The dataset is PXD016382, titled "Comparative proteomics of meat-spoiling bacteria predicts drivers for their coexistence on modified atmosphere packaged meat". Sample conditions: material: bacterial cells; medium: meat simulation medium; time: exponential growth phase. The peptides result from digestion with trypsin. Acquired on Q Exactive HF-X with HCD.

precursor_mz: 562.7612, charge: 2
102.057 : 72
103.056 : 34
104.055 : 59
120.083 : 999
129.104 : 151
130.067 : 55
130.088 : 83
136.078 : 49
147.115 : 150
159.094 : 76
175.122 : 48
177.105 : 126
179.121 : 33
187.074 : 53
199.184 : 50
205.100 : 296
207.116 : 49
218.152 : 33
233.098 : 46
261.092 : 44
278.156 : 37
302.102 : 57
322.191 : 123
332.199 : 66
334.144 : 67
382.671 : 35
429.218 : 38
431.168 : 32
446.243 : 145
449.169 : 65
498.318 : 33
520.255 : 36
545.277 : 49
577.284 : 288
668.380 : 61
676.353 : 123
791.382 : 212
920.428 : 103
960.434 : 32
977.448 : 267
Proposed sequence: FGEDVMNNAK (0.99)
Mods: none; Elemental formula: C47H73N13O17S; Theoretical neutral mass: 1123.4968 Da; Precursor mass error: +9.8 ppm; From protein: DUF1002 domain-containing protein (RAK27_13535, A0AAW9JYH9); Organism: Carnobacterium maltaromaticum; Observed mass: 1123.508 Da; Stretches of unproven order: none
Fragment matches: immonium E 102.057 | immonium M 104.055 | immonium F 120.083 | y1-H2O 129.104 | y1-NH3 130.088 | y1 147.115 | a2 177.105 | int(GE) 187.074 | b2 205.100 | y2 218.152 | int(GED) 302.102 | y3 332.199 | b3 334.144 | y4-NH3 429.218 | y4 446.243 | b4 449.169 | y5 577.284 | y6 676.353 | y7 791.382 | y8 920.428 | y9 977.448